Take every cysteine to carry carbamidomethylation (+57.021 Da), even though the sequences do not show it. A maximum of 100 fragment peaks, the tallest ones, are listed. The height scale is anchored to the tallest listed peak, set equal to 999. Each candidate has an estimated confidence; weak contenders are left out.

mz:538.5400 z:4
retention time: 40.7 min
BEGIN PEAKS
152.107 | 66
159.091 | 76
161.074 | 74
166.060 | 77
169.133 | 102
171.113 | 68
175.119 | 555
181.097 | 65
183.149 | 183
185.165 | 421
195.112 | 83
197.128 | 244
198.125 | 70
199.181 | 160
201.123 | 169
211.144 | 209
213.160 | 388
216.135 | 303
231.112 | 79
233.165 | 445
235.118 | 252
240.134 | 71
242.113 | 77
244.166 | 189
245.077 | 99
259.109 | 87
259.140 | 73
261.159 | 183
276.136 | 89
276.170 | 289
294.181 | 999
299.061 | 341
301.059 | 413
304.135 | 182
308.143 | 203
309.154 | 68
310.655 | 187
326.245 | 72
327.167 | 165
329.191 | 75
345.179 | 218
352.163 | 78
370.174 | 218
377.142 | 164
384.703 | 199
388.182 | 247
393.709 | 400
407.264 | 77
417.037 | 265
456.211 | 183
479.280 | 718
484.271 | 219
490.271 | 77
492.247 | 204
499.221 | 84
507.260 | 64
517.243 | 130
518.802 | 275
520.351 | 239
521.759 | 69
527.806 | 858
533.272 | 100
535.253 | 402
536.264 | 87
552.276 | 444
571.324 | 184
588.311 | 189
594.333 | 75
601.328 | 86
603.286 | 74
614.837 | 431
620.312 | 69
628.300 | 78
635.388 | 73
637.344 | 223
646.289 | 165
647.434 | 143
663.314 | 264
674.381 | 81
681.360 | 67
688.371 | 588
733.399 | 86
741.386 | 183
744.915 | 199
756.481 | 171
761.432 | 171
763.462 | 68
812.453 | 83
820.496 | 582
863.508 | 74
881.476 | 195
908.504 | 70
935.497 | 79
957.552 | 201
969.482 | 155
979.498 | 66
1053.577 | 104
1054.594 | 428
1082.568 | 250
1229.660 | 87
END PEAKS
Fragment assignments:
ion	m/z
y2 +FK	294.181
y3 +L	407.264
y4 +L	520.351
y6 +KD	763.462
y7 +G	820.496
y8 +H	957.552
y8^2	479.280
y9 +P	1054.594
y9^2	527.806
y10^2 +S	571.324
y11^2 +S	614.837
y12^2 +F	688.371
y13^2 +L	744.915
b2 +[Carbamyl]-SK	259.140
b3 +E	388.182
b4 +F	535.253
b5 +Q	663.314
y2-H2O	276.170
y9-H2O^2	518.802
b2-NH3	242.113
b3-H2O	370.174
b4-H2O	517.243
b5-NH3	646.289
int. KEFQ	533.272
Sequences that fit: {"[Carbamyl]-SKEFQLFSSPHGKDLLFK": "90%"}
Formula: C100H151N25O28
Monoisotopic mass: 2150.1160 Da
Precursor error: +6.9 ppm
Explained intensity: 39%
Organism: Homo sapiens
Neutral mass: 2150.131 Da

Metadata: The specimen is from Homo sapiens. Experimental condition: material: lung tissue; clinical group: lung squamous cell carcinoma tumor; method: label-free LC-MS/MS, Q Exactive, basic reversed-phase fractionation; fraction: bRPLC fraction 01. Proteins were cut into peptides with trypsin. Tandem mass spectra were obtained by HCD.